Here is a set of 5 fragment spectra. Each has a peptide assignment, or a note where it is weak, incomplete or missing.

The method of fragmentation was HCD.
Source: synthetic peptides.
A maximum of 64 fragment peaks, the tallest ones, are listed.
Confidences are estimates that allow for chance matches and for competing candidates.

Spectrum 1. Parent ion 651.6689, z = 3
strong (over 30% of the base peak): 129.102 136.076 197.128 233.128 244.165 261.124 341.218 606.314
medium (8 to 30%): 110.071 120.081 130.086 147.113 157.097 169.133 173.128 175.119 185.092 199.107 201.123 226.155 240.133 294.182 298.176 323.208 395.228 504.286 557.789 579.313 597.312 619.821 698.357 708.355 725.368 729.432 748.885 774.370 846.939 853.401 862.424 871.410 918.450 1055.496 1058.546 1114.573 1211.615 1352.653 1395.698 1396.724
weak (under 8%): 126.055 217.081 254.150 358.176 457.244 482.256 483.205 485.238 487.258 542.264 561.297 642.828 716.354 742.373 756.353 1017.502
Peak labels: 129.102 y1-H2O, 130.086 y1-NH3, 136.076 imm. Y, 147.113 y1, 157.097 PS-CO internal, 169.133 PV-CO internal, 173.128 VT-CO internal, 185.092 PS internal, 197.128 PV internal, 199.107 TP internal, 201.123 VT internal, 226.155 y2-H2O, 233.128 a2, 244.165 y2, 261.124 b2, 294.182 PPV internal, 298.176 PVT internal, 323.208 y3-H2O, 341.218 y3, 358.176 b3, 395.228 PPVT internal, 457.244 b4, 483.205 PPC(cam)Q internal, 487.258 y4-NH3, 504.286 y4, 557.789 y9^2+, 579.313 PPVTPS internal, 597.312 y16^3+, 606.314 y10^2+, 698.357 y12^2+, 716.354 b13-H2O^2+, 725.368 b13^2+, 729.432 y6, 742.373 b7, 748.885 y13^2+, 846.939 y15^2+, 1017.502 y8, 1114.573 y9, 1211.615 y10, 1395.698 y12
Proposed peptide: YPPVTPSPPC(cam)QPKYPPK
Confidence in the match: secure, 99%

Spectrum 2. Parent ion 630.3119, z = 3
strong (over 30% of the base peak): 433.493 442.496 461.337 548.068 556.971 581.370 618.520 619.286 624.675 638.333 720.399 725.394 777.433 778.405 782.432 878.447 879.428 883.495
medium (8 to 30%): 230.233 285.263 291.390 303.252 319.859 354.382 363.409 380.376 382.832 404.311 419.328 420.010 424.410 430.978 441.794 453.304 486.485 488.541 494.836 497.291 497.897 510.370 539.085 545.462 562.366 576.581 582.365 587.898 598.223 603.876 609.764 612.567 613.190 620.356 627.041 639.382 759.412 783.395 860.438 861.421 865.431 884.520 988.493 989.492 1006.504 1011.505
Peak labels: 638.333 b8, 860.438 y10-H2O, 861.421 y10-NH3, 865.431 b11-H2O, 878.447 y10, 988.493 y11-H2O, 989.492 y11-H2O isotope, 1006.504 y11, 1011.505 b12
Proposed peptide: RGAPAGAGSGTQTGTGTGTGAR
Confidence in the match: uncertain, 60%

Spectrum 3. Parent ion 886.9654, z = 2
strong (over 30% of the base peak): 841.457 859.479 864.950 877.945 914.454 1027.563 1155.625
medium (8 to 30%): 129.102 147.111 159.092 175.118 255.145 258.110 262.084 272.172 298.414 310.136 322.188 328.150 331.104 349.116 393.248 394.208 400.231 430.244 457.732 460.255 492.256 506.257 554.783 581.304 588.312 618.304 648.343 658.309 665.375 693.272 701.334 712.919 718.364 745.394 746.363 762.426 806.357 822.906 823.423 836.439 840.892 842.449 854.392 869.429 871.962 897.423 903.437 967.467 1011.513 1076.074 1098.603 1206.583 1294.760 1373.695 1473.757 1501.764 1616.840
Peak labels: 175.118 y1, 255.145 y2-NH3, 262.084 b2, 272.172 y2, 331.104 b3-H2O, 349.116 b3, 394.208 PPAQ internal, 400.231 y3, 430.244 y8^2+, 457.732 b9^2+, 460.255 PAPPP internal, 506.257 b10^2+, 554.783 b11^2+, 588.312 PPPPAQ internal, 618.304 b5, 648.343 y6-NH3, 658.309 b6-NH3, 665.375 y6, 712.919 y14^2+, 718.364 a7, 745.394 y7-NH3, 746.363 b7, 762.426 y7, 836.439 y16^2+, 842.449 y8-NH3, 859.479 y8, 877.945 precursor-H2O^2+, 897.423 b9-NH3, 914.454 b9, 1011.513 b10, 1027.563 y10, 1098.603 y11, 1155.625 y12, 1373.695 b14, 1473.757 a15, 1501.764 b15
Proposed peptide: TC(cam)SLRGAPAPPPPAQPR
Confidence in the match: secure, 99%

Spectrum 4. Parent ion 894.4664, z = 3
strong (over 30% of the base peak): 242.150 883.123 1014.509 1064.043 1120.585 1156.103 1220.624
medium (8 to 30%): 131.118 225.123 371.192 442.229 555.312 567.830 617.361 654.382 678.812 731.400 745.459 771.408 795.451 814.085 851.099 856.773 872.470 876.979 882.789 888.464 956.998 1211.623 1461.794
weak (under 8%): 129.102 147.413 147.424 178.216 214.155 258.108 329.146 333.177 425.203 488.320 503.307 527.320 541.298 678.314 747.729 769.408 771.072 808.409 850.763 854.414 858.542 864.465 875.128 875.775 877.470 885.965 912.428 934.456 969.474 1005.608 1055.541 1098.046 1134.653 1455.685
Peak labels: 214.155 a2, 225.123 b2-NH3, 242.150 b2, 258.108 QE internal, 329.146 QEA internal, 371.192 b3, 425.203 b4-NH3, 442.229 b4, 488.320 y4, 503.307 y8^2+, 527.320 a5, 555.312 b5, 567.830 y9^2+, 617.361 y5, 654.382 b6, 731.400 y12^2+, 745.459 y6, 769.408 b7, 771.072 y19^3+, 771.408 y19^3+ isotope, 795.451 y13^2+, 814.085 y20^3+, 856.773 y21^3+, 858.542 y7, 876.979 y14^2+, 888.464 precursor-H2O^3+, 912.428 b15^2+, 956.998 y15^2+, 1005.608 y8, 1014.509 y16^2+, 1064.043 y17^2+, 1120.585 y18^2+, 1134.653 y9, 1156.103 y19^2+, 1211.623 y20-H2O^2+, 1220.624 y20^2+, 1461.794 y12
Proposed peptide: LQEALVDC(cam)YKPTEEFIKELLSR
Confidence in the match: secure, 99%

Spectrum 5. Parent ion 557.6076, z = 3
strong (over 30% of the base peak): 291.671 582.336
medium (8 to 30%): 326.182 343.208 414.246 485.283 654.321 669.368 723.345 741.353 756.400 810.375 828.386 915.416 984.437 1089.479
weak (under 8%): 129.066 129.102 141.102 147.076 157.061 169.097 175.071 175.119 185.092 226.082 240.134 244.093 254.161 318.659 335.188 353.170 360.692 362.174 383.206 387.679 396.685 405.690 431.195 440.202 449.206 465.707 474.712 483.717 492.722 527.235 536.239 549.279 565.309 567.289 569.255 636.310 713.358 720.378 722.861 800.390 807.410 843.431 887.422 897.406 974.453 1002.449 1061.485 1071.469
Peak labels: 141.102 PA-CO internal, 147.076 SS-CO internal, 157.061 SS-H2O internal, 169.097 PA internal, 175.071 SS internal, 175.119 y1, 185.092 PS internal, 240.134 PAA internal, 254.161 b2, 291.671 y6^2+, 318.659 b6-H2O^2+, 326.182 y3-NH3, 335.188 y7^2+, 343.208 y3, 362.174 b7-H2O^2+, 383.206 b3, 405.690 b8-H2O^2+, 414.246 y4, 449.206 b9-H2O^2+, 485.283 y5, 492.722 b10-H2O^2+, 536.239 b11-H2O^2+, 549.279 b5-H2O, 565.309 y6-NH3, 567.289 b5, 582.336 y6, 636.310 b6-H2O, 654.321 b6, 669.368 y7, 713.358 a7, 723.345 b7-H2O, 741.353 b7, 756.400 y8, 800.390 a8, 810.375 b8-H2O, 828.386 b8, 843.431 y9, 887.422 a9, 897.406 b9-H2O, 915.416 b9, 974.453 a10, 984.437 b10-H2O, 1002.449 b10, 1061.485 a11, 1071.469 b11-H2O, 1089.479 b11
Proposed peptide: RPEPSSSSSSSPAAPAR
Confidence in the match: secure, 99%